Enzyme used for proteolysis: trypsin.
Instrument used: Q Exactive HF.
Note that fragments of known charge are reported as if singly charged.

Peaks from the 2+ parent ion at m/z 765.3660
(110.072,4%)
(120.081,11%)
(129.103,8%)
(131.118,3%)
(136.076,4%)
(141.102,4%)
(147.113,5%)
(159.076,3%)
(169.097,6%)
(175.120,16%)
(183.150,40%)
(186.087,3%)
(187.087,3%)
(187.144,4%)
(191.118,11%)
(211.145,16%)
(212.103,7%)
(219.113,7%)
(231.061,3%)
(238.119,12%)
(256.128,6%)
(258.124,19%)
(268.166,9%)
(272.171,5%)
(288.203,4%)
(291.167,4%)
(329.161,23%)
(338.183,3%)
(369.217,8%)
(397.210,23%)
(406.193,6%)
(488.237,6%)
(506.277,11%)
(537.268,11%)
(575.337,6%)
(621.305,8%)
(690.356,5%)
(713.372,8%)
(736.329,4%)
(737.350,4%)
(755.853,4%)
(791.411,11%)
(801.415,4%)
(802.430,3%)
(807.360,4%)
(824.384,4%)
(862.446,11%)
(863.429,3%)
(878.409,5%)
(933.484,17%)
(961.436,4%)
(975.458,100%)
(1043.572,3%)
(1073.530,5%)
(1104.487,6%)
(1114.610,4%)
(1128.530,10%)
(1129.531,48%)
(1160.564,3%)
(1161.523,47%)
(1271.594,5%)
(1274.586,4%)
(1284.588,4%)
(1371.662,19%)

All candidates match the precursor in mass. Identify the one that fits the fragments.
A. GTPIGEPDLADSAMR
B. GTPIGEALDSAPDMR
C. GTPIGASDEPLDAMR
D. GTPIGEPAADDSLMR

D

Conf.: 99%
Ion assignments: 141.102 -> internal PA-CO | 159.076 -> b2 | 169.097 -> internal PA | 175.120 -> y1 | 183.150 -> internal PI-CO | 211.145 -> internal PI | 231.061 -> internal DD | 238.119 -> b3-H2O | 256.128 -> b3 | 268.166 -> internal PIG | 369.217 -> b4 | 397.210 -> internal PIGE | 488.237 -> y9^2 | 506.277 -> y4 | 537.268 -> b6-H2O | 621.305 -> y5 | 736.329 -> y6 | 807.360 -> y7 | 878.409 -> y8 | 975.458 -> y9 | 1104.487 -> y10 | 1161.523 -> y11 | 1274.586 -> y12 | 1371.662 -> y13